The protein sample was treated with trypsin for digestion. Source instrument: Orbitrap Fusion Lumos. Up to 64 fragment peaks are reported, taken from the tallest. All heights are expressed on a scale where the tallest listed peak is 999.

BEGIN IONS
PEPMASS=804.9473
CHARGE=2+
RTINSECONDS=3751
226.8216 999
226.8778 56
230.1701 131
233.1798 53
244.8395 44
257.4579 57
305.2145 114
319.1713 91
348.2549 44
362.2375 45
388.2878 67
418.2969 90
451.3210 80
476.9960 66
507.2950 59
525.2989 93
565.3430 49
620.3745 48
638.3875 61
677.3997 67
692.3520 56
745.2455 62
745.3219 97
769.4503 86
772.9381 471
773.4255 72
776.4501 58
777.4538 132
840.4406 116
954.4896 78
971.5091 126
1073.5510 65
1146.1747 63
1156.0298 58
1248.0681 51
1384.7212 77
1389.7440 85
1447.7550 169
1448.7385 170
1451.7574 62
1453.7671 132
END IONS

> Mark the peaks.
305.2145 [intact tag] | 362.2375 [b1] | 451.3210 [y1] | 507.2950 [b2-H2O] | 525.2989 [b2] | 620.3745 [b3-H2O] | 638.3875 [b3] | 769.4503 [y4] | 840.4406 [b5] | 954.4896 [b6] | 971.5091 [y6]

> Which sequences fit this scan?
1. [TMTpro]-GYISDNFGK[TMTpro] | 0.99

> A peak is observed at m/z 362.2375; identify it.
The ion b1 accounts for m/z 362.2375: the first residue (G), charge 1+.

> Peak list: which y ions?
y1, y4 and y6.